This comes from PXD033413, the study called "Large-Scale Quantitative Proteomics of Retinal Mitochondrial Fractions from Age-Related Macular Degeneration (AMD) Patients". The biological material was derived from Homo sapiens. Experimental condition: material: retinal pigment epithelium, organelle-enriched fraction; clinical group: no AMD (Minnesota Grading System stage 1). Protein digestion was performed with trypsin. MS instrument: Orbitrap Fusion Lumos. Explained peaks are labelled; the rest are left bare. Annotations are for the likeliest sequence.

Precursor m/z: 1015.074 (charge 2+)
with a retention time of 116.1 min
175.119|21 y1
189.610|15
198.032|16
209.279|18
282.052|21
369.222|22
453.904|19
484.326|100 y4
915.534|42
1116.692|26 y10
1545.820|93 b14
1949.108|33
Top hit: ARETVENLPPLPLDPVLR - possible
Measured neutral mass: 2028.133 Da